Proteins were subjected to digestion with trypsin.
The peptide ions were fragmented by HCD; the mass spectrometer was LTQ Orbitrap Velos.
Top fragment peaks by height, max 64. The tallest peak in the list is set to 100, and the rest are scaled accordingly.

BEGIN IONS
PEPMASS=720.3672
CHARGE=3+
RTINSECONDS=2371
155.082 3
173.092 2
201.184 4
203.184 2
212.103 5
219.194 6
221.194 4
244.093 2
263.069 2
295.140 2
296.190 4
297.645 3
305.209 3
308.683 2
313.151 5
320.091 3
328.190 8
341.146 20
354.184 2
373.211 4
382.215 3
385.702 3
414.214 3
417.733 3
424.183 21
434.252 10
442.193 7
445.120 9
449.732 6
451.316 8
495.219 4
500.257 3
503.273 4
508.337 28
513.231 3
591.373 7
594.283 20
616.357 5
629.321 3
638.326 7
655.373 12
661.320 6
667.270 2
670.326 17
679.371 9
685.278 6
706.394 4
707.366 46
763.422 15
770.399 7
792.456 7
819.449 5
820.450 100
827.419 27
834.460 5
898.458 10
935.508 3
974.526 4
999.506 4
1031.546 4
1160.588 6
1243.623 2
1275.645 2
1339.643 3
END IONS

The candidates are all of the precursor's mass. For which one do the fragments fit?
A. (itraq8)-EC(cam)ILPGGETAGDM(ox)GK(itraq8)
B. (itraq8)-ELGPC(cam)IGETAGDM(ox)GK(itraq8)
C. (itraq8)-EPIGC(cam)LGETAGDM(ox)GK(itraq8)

Candidate A: (itraq8)-EC(cam)ILPGGETAGDM(ox)GK(itraq8).

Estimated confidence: high
Identified fragments: 155.08: int(PG); 173.09: int(TA); 212.10: int(PGG); 244.09: int(GGE); 263.07: int(DM(ox)); 296.19: y(3)-CH4SO++; 305.21: tag ion; 320.09: int(GDM(ox)); 328.19: y(3)++; 341.15: int(PGGE); 382.22: y(5)-CH4SO++; 385.70: y(4)++; 414.21: y(5)++; 417.73: y(6)-CH4SO++; 434.25: b(1); 442.19: int(PGGET); 449.73: y(6)++; 451.32: y(1); 500.26: y(7)++; 508.34: y(2); 513.23: int(PGGETA); 591.37: y(3)-CH4SO; 594.28: b(2); 638.33: y(11)-CH4SO++; 655.37: y(3); 661.32: y(11)-H2O++; 670.33: y(11)++; 679.37: a(3); 706.39: y(4)-CH4SO; 707.37: b(3); 763.42: y(5)-CH4SO; 770.40: y(4); 792.46: a(4); 820.45: b(4); 827.42: y(5); 834.46: y(6)-CH4SO; 898.46: y(6); 935.51: y(7)-CH4SO; 974.53: b(6); 999.51: y(7); 1031.55: b(7); 1160.59: b(8); 1243.62: b(9)-H2O; 1275.65: y(11)-CH4SO; 1339.64: y(11)